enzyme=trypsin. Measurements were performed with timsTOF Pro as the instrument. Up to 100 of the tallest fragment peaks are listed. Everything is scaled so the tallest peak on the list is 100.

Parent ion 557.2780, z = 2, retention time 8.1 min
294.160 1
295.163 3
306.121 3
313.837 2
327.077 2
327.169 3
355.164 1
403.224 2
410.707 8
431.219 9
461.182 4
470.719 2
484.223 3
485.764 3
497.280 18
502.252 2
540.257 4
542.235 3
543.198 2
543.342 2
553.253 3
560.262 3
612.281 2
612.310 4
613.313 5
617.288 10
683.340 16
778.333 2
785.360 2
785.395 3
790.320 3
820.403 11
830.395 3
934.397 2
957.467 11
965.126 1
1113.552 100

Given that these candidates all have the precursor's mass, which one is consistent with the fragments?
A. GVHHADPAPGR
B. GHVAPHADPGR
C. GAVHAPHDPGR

A
The counts of b and y ions that match are 11 for A, 4 for B and 1 for C.

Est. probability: 99%
Labelled peaks: 294.160: b3, 355.164: int(ADPA), 410.707: y8++, 431.219: b4, 470.719: y9-NH3++, 497.280: y5, 502.252: b5, 612.310: y6, 617.288: b6, 683.340: y7, 785.360: b8, 820.403: y8, 957.467: y9, 1113.552: prec